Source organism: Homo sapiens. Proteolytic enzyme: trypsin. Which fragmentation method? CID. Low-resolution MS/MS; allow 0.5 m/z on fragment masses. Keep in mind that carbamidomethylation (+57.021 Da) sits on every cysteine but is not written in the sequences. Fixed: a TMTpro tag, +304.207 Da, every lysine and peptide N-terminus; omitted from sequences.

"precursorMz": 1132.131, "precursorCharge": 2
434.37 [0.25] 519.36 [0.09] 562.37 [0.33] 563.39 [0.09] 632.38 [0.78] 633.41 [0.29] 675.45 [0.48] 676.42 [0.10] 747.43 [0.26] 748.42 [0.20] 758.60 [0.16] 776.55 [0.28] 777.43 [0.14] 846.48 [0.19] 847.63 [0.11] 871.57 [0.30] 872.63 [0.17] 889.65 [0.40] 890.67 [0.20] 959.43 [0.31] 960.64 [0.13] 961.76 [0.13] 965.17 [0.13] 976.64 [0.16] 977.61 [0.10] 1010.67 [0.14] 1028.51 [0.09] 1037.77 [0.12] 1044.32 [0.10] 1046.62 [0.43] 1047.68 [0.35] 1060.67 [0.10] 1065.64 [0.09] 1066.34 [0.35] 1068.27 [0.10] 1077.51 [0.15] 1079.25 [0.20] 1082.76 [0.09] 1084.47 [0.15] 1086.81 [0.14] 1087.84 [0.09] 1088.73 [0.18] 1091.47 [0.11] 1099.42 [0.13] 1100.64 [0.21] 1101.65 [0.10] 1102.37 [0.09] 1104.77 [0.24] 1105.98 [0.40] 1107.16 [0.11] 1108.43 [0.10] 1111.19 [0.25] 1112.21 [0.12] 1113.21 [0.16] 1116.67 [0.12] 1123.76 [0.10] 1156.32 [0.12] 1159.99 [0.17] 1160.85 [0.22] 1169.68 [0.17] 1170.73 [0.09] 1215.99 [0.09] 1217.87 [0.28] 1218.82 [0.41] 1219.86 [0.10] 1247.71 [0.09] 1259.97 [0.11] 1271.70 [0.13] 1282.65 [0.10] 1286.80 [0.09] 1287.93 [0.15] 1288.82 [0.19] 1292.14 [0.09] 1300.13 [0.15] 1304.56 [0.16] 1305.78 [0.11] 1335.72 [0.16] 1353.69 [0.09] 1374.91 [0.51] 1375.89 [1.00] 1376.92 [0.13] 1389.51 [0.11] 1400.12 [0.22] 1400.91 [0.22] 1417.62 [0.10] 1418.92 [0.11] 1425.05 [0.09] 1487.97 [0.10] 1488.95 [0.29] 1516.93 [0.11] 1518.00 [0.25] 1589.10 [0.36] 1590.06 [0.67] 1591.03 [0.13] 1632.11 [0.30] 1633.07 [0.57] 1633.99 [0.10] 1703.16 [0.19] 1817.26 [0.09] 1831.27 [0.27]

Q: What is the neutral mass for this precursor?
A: From (m/z − 1.00728) × 2 we get 2262.247 Da.

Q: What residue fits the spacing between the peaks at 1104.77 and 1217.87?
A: The separation is 113.10, consistent with leucine or isoleucine (L/I) at residue mass 113.08.

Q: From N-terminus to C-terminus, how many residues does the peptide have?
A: Peptide length = 18 residues.

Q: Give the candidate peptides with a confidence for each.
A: EQITISQLSLVDLAGSER
Match confidence: 99%

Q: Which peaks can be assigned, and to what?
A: 519.36 = y5 | 632.38 = y6 | 747.43 = y7 | 846.48 = y8 | 959.43 = y9 | 1046.62 = y10 | 1374.91 = y13 | 1487.97 = y14 | 1589.10 = y15 | 434.37 = b1 | 562.37 = b2 | 675.45 = b3 | 776.55 = b4 | 889.65 = b5 | 976.64 = b6 | 1104.77 = b7 | 1217.87 = b8 | 1516.93 = b11 | 1632.11 = b12 | 758.60 = b4-H2O | 871.57 = b5-H2O | 1086.81 = b7-H2O | 1286.80 = b9-H2O | 1400.91 = b10-NH3 | 563.39 = b2 13C | 633.41 = y6 13C | 676.42 = b3 13C | 777.43 = b4 13C | 847.63 = y8 13C | 890.67 = b5 13C | 977.61 = b6 13C | 1047.68 = y10 13C | 1087.84 = b7-H2O 13C

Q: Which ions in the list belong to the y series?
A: y5, y6, y7, y8, y9, y10, y13, y14 and y15.

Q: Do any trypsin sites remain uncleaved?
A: No site was missed.

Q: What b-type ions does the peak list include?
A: b1, b2, b3, b4, b5, b6, b7, b8, b11 and b12.